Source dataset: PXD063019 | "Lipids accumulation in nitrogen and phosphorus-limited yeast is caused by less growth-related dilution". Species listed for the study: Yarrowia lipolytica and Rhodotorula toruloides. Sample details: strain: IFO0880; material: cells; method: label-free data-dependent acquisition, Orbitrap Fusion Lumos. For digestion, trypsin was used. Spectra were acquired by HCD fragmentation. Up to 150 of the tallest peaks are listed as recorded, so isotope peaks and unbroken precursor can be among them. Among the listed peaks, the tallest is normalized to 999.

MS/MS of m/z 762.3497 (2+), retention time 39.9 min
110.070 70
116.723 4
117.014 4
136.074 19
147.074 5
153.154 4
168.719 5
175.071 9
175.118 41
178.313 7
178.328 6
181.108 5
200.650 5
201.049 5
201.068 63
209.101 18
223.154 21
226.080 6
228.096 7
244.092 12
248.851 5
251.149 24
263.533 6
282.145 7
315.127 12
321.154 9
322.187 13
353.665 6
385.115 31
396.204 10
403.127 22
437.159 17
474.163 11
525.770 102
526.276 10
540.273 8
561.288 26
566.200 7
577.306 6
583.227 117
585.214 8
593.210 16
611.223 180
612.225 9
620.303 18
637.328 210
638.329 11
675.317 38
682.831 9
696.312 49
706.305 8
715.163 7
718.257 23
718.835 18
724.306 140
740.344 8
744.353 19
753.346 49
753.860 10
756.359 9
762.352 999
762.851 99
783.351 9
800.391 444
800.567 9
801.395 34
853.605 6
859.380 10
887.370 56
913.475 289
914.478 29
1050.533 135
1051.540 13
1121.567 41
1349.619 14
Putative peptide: SSC[Nethylmaleimide]AHIYPTTYR
Estimated probability: 99%
Error: -1.7 ppm; Bonds covered: 9 of 11; Observed mass: 1522.685 Da
Fragment ions: H immonium = 110.070, Y immonium = 136.074, a2 = 147.074, b2 = 175.071, y1 = 175.118, int AH-CO = 181.108, int AH = 209.101, int HI-CO = 223.154, int HI = 251.149, y2-NH3 = 321.154, int AHI = 322.187, b3-H2O = 385.115, b3 = 403.127, int C[Nethylmaleimide]AH = 437.159, b4 = 474.163, y8++ = 525.770, y8++ M+1 = 526.276, y4 = 540.273, y9++ = 561.288, a5 = 583.227, b5-H2O = 593.210, b5 = 611.223, b5 M+1 = 612.225, y5-NH3 = 620.303, y5 = 637.328, y5 M+1 = 638.329, y10++ = 675.317, a6 = 696.312, y11++ = 718.835, b6 = 724.306, precursor-H2O++ = 753.346, precursor++ = 762.352, precursor++ M+1 = 762.851, y6 = 800.391, y6 M+1 = 801.395, b7 = 887.370, y7 = 913.475, y7 M+1 = 914.478, y8 = 1050.533, y8 M+1 = 1051.540, y9 = 1121.567, y10 = 1349.619